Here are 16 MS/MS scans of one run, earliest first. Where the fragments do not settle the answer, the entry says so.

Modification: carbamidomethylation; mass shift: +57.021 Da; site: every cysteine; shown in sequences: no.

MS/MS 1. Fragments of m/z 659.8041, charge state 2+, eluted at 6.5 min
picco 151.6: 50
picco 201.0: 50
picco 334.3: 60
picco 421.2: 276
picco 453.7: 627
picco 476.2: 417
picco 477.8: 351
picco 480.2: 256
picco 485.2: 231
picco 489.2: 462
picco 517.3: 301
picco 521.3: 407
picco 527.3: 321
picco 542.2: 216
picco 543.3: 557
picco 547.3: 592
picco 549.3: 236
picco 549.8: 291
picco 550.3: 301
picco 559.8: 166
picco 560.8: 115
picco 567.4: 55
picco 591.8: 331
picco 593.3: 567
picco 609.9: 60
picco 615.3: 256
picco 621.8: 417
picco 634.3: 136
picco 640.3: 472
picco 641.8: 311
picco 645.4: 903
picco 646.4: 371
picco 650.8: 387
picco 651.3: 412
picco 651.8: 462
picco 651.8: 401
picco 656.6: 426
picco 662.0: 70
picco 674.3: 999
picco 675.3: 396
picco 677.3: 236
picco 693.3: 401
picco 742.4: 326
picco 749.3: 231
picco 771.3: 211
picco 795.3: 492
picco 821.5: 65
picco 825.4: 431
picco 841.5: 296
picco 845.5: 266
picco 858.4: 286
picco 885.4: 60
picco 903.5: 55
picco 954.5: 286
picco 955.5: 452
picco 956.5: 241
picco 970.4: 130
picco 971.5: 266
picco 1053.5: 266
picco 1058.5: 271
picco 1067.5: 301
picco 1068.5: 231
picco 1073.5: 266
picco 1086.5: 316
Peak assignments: -
Rank 1: no confident match
Precursor neutral mass: 1317.594 Da

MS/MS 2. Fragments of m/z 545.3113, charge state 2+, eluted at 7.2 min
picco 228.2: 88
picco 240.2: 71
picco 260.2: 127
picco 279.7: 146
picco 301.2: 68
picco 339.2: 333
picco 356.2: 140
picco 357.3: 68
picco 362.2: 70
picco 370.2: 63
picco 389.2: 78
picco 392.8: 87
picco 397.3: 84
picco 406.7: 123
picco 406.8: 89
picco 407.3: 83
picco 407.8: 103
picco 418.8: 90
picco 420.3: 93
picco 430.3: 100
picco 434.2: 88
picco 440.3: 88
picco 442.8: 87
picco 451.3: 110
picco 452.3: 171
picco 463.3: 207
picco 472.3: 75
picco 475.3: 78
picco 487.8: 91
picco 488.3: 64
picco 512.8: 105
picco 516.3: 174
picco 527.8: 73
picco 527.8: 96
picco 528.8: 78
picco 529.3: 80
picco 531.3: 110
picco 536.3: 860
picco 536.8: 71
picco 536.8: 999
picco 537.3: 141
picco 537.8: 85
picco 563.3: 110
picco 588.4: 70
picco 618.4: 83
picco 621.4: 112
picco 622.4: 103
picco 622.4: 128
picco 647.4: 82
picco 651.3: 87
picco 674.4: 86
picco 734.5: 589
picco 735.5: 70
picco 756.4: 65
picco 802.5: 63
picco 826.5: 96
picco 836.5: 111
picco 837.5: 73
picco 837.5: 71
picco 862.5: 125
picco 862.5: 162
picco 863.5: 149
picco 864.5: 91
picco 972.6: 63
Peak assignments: 228.2 is b2, 260.2 is y2, 339.2 is b3-NH3, 356.2 is b3, 397.3 is y3, 451.3 is b4-H2O, 452.3 is b4-NH3, 536.3 is p-H2O(2+), 621.4 is y5, 734.5 is y6, 735.5 is y6 iso1, 802.5 is a7, 862.5 is y7
Rank 1: QVQISHHLK
ID confidence: 85%
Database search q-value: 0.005; Source protein: Nucleoporin NUP49/NSP49 (NUP49, Q02199); Precursor neutral mass: 1088.608 Da; Order taken from the database: Q1-V2, S5-H6, L8-K9

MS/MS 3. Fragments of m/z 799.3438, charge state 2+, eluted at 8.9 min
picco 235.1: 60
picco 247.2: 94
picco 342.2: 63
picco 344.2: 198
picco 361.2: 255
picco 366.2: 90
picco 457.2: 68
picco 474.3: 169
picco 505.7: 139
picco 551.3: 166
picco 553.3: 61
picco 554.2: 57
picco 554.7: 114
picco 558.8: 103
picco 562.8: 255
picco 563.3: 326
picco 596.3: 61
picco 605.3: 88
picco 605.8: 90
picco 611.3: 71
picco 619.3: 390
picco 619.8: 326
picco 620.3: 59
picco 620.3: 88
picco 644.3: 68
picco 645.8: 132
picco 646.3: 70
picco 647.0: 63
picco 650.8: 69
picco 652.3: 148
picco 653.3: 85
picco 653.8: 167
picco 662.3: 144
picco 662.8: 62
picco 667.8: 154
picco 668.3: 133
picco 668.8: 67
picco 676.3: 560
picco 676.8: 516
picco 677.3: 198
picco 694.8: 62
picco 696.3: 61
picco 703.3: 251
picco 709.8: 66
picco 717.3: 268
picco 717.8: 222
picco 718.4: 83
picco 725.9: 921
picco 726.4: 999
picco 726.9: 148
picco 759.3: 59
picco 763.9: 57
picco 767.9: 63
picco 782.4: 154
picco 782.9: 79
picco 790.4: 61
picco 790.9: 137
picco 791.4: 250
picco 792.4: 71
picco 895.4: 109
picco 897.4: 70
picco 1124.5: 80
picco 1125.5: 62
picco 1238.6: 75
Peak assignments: -
Rank 1: unassigned
Precursor neutral mass: 1596.673 Da

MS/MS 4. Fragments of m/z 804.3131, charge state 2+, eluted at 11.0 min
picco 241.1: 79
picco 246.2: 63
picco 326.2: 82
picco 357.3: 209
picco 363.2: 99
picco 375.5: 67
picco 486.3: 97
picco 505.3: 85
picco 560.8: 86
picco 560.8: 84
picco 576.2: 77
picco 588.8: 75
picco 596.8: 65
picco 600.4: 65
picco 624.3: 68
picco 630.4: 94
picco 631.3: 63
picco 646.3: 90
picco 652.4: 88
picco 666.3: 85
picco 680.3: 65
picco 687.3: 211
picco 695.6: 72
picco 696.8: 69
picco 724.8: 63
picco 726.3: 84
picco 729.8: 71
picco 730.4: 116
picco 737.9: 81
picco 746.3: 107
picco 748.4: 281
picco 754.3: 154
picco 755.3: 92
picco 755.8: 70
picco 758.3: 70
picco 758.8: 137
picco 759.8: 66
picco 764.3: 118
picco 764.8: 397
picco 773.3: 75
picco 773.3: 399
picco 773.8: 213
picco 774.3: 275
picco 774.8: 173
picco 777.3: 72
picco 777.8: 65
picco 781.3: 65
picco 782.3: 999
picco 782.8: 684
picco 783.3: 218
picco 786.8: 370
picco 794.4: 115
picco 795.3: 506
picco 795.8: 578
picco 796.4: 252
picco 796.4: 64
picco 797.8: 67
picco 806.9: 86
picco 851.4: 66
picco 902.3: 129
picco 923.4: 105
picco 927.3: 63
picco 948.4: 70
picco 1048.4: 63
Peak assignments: -
Rank 1: no peptide assigned
Precursor neutral mass: 1606.612 Da

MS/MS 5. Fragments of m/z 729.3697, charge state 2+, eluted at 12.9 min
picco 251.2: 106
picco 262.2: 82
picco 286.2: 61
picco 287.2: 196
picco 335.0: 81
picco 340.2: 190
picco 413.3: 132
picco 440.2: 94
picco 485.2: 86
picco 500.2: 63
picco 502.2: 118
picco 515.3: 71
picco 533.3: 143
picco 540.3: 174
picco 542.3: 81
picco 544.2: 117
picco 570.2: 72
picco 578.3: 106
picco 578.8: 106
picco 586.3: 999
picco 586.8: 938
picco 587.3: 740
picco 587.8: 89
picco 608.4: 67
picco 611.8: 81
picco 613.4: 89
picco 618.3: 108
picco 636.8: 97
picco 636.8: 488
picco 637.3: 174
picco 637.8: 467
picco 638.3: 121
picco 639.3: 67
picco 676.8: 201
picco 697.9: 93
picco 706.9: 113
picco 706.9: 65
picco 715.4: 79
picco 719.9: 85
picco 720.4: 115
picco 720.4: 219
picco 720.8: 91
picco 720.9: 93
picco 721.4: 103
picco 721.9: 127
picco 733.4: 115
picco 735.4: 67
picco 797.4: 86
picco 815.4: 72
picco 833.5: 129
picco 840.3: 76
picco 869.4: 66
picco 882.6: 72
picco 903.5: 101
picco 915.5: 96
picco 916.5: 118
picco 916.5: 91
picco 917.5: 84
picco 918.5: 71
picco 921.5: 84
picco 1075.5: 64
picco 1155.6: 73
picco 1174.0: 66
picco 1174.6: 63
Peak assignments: -
Rank 1: unknown
Precursor neutral mass: 1456.725 Da

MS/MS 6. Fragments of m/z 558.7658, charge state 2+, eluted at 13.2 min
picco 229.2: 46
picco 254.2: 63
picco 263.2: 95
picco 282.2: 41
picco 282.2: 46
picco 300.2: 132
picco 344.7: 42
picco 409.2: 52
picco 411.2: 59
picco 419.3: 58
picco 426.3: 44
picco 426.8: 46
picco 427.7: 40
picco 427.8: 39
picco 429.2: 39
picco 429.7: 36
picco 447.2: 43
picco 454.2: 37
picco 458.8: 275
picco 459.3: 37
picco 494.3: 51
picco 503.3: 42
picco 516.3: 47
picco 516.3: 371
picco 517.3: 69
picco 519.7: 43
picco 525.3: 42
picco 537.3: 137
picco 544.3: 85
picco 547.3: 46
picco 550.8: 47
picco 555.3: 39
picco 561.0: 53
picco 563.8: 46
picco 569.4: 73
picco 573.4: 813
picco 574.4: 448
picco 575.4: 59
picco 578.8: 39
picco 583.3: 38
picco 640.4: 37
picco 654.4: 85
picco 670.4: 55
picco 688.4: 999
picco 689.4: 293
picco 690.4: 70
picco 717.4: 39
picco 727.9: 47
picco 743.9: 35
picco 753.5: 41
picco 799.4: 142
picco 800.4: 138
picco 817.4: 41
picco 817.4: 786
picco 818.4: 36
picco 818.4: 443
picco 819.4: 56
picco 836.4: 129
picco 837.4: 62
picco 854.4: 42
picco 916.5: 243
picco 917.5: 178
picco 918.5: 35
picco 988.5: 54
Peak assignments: -
Rank 1: not identified
Precursor neutral mass: 1115.517 Da

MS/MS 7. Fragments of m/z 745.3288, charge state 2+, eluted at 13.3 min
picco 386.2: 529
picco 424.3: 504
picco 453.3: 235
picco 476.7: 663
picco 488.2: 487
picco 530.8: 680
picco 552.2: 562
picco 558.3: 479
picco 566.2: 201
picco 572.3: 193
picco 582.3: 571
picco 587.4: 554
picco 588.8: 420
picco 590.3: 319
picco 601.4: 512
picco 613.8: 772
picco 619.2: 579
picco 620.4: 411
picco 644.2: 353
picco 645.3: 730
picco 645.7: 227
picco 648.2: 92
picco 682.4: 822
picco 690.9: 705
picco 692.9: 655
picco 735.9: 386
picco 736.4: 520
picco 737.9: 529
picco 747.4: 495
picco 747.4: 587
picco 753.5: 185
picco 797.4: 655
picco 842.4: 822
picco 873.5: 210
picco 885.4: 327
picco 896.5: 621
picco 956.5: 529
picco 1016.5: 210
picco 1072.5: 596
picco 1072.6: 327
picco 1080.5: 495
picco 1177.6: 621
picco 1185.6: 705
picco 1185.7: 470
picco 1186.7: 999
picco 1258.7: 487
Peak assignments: -
Rank 1: no reliable match
Precursor neutral mass: 1488.643 Da

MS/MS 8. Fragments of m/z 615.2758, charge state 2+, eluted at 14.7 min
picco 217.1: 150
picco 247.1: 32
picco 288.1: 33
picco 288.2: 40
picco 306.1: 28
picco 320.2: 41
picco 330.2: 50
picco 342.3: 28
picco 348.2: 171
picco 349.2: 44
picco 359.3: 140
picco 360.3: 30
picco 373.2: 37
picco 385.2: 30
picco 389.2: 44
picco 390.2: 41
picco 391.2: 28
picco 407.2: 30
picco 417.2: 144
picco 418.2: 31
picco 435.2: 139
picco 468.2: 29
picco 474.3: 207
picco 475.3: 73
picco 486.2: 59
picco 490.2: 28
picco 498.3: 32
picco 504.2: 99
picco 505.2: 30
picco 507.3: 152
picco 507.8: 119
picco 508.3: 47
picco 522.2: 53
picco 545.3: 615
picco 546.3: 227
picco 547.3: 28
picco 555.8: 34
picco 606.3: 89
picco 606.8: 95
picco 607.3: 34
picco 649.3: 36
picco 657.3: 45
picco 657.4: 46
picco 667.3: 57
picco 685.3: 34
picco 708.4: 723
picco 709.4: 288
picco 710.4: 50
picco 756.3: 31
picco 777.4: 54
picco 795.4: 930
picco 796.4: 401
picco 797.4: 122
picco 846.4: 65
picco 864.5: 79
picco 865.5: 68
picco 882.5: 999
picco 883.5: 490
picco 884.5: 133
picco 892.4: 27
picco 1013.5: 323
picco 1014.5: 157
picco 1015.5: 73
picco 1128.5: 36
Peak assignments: 348.2 is b3-H2O, 373.2 is y3-H2O, 504.2 is b4-H2O or y4-H2O, 606.3 is p-H2O(2+), 708.4 is y5, 709.4 is y5 iso1, 846.4 is y6-H2O, 864.5 is y6
Rank 1: MFSRWMEDK
ID confidence: 30%
Precursor neutral mass: 1228.537 Da

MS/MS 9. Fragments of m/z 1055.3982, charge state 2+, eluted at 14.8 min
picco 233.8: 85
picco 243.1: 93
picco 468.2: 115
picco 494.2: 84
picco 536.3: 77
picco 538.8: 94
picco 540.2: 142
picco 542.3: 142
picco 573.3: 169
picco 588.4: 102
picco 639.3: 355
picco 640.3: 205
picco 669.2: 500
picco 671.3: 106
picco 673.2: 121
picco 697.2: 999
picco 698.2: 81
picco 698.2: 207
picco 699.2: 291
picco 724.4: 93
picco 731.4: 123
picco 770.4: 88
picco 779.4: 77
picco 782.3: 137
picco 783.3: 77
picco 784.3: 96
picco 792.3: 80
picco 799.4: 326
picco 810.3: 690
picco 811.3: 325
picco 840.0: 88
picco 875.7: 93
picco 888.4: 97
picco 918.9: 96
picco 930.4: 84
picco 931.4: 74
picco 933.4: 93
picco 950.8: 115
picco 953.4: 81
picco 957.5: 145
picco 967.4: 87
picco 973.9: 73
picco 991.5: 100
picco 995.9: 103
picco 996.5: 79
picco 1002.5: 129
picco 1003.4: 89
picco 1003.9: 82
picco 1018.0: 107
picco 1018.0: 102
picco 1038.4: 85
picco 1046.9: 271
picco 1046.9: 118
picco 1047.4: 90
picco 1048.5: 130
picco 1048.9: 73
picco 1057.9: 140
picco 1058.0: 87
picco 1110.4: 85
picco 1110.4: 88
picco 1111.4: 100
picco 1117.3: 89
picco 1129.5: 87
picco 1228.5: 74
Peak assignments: -
Rank 1: not identified
Precursor neutral mass: 2108.782 Da

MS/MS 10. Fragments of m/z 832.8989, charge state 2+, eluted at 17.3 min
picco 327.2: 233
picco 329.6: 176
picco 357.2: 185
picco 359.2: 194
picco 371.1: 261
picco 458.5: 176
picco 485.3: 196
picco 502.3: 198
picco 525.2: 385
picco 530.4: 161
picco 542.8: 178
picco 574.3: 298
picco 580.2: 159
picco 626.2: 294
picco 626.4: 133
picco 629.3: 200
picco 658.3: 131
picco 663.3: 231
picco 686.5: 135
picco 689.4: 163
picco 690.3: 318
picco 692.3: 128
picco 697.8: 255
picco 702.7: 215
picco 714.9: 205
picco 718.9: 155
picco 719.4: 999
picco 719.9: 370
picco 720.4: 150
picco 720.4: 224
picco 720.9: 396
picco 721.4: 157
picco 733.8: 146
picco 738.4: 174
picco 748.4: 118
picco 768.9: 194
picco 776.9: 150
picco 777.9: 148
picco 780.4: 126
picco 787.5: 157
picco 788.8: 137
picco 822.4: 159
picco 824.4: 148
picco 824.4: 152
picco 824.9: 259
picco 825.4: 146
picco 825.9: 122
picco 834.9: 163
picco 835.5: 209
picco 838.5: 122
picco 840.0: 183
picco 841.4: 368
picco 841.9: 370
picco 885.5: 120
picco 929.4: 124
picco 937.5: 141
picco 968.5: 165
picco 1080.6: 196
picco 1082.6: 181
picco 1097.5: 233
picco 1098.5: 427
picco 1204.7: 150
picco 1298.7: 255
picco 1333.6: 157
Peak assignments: -
Rank 1: no peptide assigned
Precursor neutral mass: 1663.783 Da

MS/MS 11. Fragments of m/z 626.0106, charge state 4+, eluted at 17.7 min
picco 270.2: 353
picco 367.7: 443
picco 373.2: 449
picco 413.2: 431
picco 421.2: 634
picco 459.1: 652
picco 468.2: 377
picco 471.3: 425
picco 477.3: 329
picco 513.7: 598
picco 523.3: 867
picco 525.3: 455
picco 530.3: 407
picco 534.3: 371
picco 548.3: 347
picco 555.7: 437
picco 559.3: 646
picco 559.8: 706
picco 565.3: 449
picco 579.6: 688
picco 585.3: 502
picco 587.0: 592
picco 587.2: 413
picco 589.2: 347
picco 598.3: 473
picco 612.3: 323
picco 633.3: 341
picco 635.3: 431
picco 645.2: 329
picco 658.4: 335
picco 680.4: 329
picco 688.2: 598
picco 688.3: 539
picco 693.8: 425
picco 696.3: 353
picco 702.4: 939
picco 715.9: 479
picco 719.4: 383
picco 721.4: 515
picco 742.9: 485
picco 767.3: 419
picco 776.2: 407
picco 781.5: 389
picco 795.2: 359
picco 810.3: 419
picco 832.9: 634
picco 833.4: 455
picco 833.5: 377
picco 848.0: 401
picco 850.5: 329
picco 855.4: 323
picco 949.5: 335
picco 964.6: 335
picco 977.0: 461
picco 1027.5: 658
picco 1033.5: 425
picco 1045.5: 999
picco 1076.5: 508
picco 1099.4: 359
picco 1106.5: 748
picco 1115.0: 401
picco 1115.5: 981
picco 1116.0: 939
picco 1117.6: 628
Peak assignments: -
Rank 1: no confident match
Precursor neutral mass: 2500.013 Da

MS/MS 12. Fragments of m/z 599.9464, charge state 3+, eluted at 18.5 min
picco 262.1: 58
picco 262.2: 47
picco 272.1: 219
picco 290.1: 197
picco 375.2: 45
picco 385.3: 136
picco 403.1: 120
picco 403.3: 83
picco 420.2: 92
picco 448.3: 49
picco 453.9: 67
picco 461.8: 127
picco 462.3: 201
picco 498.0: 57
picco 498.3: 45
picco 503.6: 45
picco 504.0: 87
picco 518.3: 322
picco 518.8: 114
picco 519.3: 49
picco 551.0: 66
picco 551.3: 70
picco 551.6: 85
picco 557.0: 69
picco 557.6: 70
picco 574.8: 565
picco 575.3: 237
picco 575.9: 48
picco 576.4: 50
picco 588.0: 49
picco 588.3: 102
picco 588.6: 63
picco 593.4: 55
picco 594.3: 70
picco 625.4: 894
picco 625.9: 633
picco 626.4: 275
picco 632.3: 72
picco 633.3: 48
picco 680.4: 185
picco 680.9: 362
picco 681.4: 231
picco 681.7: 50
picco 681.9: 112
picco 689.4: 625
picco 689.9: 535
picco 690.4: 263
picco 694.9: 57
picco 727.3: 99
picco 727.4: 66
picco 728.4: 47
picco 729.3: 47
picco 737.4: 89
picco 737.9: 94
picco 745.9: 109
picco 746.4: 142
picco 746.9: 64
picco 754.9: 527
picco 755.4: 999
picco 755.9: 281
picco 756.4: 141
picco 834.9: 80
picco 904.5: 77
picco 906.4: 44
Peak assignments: -
Rank 1: not identified
Precursor neutral mass: 1796.817 Da

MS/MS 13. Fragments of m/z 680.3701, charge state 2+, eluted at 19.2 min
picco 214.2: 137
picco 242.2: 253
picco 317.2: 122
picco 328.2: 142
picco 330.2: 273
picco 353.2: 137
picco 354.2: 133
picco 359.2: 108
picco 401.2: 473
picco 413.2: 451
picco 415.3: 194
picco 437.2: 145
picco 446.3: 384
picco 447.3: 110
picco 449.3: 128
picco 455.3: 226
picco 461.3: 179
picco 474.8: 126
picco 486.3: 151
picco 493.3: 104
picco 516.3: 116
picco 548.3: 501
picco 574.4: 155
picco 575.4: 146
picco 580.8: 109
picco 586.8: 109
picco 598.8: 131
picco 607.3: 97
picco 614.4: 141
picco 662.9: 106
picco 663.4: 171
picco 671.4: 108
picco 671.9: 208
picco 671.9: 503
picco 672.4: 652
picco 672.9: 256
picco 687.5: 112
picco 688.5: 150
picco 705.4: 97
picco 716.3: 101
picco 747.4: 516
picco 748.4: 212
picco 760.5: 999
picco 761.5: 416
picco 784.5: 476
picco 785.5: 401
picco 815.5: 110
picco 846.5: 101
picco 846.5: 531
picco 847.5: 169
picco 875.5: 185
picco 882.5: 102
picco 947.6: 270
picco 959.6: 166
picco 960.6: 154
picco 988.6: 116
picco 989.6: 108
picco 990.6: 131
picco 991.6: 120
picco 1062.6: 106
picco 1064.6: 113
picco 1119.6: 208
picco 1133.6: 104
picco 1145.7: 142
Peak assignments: 330.2 is b3, 359.2 is y3, 401.2 is b4, 446.3 is y4, 447.3 is y4 iso1, 486.3 is a5, 671.4 is p-H2O(2+), 747.4 is y7, 748.4 is y7 iso1, 846.5 is y8, 847.5 is y8 iso1, 959.6 is y9, 1145.7 is y11
Rank 1: TLDAIVSTLSPSR
ID confidence: 25%
Precursor neutral mass: 1358.726 Da

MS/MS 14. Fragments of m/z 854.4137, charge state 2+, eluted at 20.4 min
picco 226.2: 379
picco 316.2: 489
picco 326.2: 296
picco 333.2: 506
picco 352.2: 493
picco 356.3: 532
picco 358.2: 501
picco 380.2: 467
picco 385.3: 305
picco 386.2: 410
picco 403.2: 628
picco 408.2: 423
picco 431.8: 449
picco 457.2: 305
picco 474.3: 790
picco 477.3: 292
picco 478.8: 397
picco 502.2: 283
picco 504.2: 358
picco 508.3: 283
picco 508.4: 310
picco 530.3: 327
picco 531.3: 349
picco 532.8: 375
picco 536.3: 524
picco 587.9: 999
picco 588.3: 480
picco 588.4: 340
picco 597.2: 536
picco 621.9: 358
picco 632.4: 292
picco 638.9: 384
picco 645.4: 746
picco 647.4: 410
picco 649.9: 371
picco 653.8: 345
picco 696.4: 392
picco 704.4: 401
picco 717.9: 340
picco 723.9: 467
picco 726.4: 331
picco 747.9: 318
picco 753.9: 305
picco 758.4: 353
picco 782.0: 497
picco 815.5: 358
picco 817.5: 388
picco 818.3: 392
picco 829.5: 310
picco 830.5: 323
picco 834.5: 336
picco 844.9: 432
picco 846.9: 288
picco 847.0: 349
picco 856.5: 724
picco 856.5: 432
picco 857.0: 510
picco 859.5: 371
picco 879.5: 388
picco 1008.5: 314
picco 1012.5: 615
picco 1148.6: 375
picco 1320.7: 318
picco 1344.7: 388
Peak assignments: -
Rank 1: none found
Precursor neutral mass: 1706.813 Da

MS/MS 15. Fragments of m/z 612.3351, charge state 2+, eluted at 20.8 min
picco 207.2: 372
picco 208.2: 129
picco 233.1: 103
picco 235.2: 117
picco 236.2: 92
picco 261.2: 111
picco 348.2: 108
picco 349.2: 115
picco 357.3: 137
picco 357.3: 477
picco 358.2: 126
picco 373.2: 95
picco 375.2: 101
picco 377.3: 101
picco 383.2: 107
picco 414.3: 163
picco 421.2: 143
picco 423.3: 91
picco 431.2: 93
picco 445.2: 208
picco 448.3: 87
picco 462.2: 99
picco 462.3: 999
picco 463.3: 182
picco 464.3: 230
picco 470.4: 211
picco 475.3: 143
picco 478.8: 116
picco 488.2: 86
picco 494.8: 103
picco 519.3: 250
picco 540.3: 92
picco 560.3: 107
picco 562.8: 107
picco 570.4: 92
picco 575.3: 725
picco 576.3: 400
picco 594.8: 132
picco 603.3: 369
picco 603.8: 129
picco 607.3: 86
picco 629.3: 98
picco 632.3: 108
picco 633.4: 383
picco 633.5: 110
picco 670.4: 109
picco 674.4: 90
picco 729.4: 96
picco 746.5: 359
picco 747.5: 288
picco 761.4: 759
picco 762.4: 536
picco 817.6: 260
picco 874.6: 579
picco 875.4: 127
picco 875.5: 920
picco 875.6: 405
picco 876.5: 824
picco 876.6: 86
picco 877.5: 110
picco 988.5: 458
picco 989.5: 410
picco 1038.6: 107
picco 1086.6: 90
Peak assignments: 357.3 is y3, 358.2 is y3 iso1, 470.4 is y4, 519.3 is y9(2+), 603.3 is p-H2O(2+), 633.4 is y5, 746.5 is y6, 817.6 is y7, 874.6 is y8, 875.4 is y8 iso1
Rank 1: DAYGAIYLPLK
ID confidence: 90%
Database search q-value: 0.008; Source protein: SET domain-containing protein 3 (SET3, P36124); Precursor neutral mass: 1222.656 Da; Order taken from the database: D1-A2, P9-K11

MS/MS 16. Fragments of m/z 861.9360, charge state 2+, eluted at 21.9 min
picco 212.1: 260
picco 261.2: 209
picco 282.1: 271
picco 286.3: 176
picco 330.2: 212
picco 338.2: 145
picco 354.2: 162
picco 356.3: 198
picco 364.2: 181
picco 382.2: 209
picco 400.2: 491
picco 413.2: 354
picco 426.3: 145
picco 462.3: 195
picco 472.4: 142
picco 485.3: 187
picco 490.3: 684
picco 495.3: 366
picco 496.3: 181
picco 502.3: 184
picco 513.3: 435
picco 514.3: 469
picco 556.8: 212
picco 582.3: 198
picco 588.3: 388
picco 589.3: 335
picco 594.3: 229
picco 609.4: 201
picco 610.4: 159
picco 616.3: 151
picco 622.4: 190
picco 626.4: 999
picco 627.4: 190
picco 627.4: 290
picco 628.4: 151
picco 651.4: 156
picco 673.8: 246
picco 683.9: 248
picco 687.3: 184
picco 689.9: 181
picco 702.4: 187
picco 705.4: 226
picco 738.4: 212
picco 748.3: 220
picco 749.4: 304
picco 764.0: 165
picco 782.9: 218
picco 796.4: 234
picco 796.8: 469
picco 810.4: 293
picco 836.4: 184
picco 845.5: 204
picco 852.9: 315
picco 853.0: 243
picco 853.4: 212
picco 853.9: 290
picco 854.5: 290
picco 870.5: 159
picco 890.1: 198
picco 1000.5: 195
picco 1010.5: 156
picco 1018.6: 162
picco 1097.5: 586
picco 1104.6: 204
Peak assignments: 212.1 is b2, 261.2 is y2, 282.1 is b3-NH3, 382.2 is b4-H2O, 400.2 is b4, 485.3 is a5, 495.3 is b5-H2O, 513.3 is b5, 594.3 is y4, 609.4 is b6-NH3, 626.4 is b6, 627.4 is b6 iso1, 705.4 is b7-H2O, 852.9 is p-H2O(2+), 1000.5 is y8, 1097.5 is y9
Rank 1: NPSTLLPTSSMFWNK
ID confidence: 65%
Precursor neutral mass: 1721.857 Da

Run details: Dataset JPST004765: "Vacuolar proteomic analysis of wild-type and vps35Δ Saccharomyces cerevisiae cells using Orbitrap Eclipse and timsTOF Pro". The sample analysed here came from Saccharomyces cerevisiae. Sample details: strain: BY4741; material: isolated vacuoles; genotype: vps35 deletion; time: stationary phase. The protein sample was treated with trypsin for digestion. Expect fragment mass errors of up to 0.5 m/z.